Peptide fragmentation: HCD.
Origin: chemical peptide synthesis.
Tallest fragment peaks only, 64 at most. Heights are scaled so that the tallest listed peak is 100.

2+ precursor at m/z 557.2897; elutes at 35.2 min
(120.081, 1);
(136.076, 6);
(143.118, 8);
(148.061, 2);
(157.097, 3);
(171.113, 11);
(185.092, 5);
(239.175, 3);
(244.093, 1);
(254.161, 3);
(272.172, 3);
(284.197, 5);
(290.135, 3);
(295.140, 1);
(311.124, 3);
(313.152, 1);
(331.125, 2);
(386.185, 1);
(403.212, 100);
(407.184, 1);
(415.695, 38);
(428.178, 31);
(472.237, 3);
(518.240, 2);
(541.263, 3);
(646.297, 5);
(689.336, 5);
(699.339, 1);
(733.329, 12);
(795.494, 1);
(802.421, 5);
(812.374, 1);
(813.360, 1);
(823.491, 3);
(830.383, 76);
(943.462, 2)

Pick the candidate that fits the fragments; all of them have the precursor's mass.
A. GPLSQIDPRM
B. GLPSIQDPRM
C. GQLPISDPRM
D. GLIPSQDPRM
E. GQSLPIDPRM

D, peptide GLIPSQDPRM.

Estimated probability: 99%
Fragment annotation: 403.212 = y3, 518.240 = y4, 646.297 = y5, 733.329 = y6, 830.383 = y7, 415.695 = y7^2, 943.462 = y8, 472.237 = y8^2, 171.113 = b2, 284.197 = b3, 386.185 = y3-17, 812.374 = y7-18, 813.360 = y7-17, 407.184 = y7-17^2, 143.118 = a2, 157.097 = PS-28 internal, 185.092 = PS internal, 244.093 = QD internal, 254.161 = PR internal, 295.140 = PSQ-18 internal, 313.152 = PSQ internal, 331.125 = SQD internal, 428.178 = PSQD internal